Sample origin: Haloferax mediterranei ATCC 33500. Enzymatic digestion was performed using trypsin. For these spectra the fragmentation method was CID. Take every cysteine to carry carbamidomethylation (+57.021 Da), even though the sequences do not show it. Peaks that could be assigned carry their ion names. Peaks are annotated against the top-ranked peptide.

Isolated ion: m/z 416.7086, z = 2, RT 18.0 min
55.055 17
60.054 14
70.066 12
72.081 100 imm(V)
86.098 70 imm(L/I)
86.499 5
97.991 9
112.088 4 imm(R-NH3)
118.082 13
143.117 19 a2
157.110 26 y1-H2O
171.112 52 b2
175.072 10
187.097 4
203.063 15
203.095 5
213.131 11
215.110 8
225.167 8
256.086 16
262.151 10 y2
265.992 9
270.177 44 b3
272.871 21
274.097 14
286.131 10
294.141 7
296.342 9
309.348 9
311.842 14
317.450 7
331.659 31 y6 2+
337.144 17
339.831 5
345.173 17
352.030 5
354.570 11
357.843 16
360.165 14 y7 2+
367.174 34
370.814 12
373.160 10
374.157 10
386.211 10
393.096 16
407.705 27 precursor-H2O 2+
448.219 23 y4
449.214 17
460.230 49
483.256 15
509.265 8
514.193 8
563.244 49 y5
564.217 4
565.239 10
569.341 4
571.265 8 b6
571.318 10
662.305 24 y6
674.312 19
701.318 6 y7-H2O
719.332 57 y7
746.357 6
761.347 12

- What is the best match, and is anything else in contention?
  1) LGVDADSR, probability 95%

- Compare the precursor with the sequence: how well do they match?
  The computed m/z is 416.7116; the error is therefore -7.2 ppm.

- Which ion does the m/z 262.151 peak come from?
  For m/z 262.151, the assignment is y2: the last 2 residues (SR), charge 1+.

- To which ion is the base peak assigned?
  m/z 72.081 represents imm(V), namely the immonium ion of valine.

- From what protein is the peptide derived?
  ArsR family transcriptional regulator (HFX_2527, I3R7J9), residues 157 to 164.